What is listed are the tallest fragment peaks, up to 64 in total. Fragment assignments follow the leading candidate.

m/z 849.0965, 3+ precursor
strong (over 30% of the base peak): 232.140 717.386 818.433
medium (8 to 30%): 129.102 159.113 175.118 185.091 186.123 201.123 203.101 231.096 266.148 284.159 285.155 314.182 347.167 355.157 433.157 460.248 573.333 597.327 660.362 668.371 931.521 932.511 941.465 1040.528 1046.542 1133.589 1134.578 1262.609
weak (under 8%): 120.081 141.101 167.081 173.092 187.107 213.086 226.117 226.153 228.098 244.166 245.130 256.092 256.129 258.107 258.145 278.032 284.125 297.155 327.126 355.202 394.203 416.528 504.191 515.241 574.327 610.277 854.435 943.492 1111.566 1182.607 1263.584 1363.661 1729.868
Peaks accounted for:
175.118 y1
232.140 y2
347.167 y3
460.248 y4
573.333 y5
660.362 y6
717.386 y7
818.433 y8
931.521 y9
1046.542 y10
1133.589 y11
1262.609 y12
1363.661 y13
186.123 b2
314.182 b4
597.327 b7
668.371 b8
854.435 b10
941.465 b11
1040.528 b12
1111.566 b13
1182.607 b14
226.117 b3-NH3
297.155 b4-NH3
394.203 b5-NH3
159.113 int SV-CO
167.081 int PS-H2O
173.092 int AT
185.091 int PS
187.107 int SV
201.123 int SI
203.101 int TE-CO
213.086 int TE-H2O
231.096 int TE
256.129 int APS
258.107 int AGE
258.145 int SVA
266.148 int PSV-H2O
284.159 int PSV
433.157 int TESD
First choice: GKGAPSVAGESVAATESDITGSIIDGR (confidence 99%)
PTMs: none
Formula: C105H177N31O42
Calculated monoisotopic mass: 2544.2667 Da
Matched intensity: 76%
Backbone bonds with an ion: 21 of 26
Order not fixed by the main ion series: G1-K2, G3-A4, P5-V7, G9-E10

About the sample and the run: Protease used: trypsin. The spectra were recorded on Q Exactive HF.